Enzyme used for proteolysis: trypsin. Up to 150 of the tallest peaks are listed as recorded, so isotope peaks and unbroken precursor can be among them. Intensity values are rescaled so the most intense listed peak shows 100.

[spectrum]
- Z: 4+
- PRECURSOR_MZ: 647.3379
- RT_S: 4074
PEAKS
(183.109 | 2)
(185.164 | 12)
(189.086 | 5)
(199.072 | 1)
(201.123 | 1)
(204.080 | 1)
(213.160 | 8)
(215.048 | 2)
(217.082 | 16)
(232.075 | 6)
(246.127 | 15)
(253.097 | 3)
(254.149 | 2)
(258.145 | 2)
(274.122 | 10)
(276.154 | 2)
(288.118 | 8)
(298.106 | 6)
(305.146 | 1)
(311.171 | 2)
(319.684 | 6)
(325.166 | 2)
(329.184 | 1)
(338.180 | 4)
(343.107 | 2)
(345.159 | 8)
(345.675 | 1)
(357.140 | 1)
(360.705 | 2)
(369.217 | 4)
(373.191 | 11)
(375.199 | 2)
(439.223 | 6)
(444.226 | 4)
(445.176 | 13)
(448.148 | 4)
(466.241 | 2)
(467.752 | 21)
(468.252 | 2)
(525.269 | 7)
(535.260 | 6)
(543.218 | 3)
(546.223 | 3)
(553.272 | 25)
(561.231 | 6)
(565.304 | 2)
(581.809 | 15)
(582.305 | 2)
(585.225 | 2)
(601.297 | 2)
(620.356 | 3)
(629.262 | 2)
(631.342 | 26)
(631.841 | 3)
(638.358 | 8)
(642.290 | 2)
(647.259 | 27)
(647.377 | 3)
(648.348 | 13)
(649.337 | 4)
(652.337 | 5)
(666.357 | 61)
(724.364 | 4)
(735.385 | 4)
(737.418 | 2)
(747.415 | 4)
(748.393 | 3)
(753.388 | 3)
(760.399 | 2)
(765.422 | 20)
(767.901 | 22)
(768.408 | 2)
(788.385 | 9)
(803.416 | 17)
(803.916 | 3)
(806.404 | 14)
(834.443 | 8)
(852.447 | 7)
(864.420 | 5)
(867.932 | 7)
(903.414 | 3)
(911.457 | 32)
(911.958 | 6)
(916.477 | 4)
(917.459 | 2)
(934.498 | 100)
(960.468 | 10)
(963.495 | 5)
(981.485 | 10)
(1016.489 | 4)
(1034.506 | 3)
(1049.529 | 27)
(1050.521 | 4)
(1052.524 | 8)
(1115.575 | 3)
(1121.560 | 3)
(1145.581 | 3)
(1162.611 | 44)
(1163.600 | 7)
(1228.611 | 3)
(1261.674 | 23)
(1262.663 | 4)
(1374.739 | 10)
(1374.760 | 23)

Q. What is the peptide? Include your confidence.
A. LSHTNLVSEAC[+57.0215]LVLDPIREYEK [99%]

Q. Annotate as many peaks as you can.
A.
- b2-H2O, 183.11
- int. LV-CO, 185.16
- int. SE-CO, 189.09
- int. SE-H2O, 199.07
- b2, 201.12
- int. AC[+57.0215]-CO, 204.08
- int. LV, 213.16
- int. SE, 217.08
- int. AC[+57.0215], 232.08
- int. C[+57.0215]L-CO, 246.13
- y2-H2O, 258.15
- int. C[+57.0215]L, 274.12
- y2, 276.15
- int. SEA, 288.12
- b6-NH3++, 325.17
- b3, 338.18
- int. AC[+57.0215]L, 345.16
- int. C[+57.0215]LV, 373.19
- b4, 439.22
- int. AC[+57.0215]LV, 444.23
- int. SEAC[+57.0215], 448.15
- int. HTNL, 466.24
- y7++, 467.75
- y7++ M+1, 468.25
- y8++, 525.27
- b5-H2O, 535.26
- b5, 553.27
- y9++, 581.81
- y9++ M+1, 582.31
- y10++, 631.34
- y10++ M+1, 631.84
- a6, 638.36
- b6-NH3, 649.34
- b6, 666.36
- y5, 724.36
- b7-H2O, 747.42
- b7-NH3, 748.39
- b14-H2O++, 760.40
- b7, 765.42
- y12++, 767.90
- y12++ M+1, 768.41
- y13++, 803.42
- y13++ M+1, 803.92
- b8-H2O, 834.44
- b8, 852.45
- y14++, 867.93
- y15++, 911.46
- y15++ M+1, 911.96
- y7-H2O, 916.48
- y7-NH3, 917.46
- y7, 934.50
- b9-H2O, 963.50
- b9, 981.49
- b10-H2O, 1034.51
- y8, 1049.53
- b10, 1052.52
- y9-NH3, 1145.58
- y9, 1162.61
- y21-NH3++, 1228.61
- y10, 1261.67
- y11, 1374.76

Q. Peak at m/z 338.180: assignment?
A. Identity of m/z 338.180: b3 - the first 3 residues (LSH), charge 1+.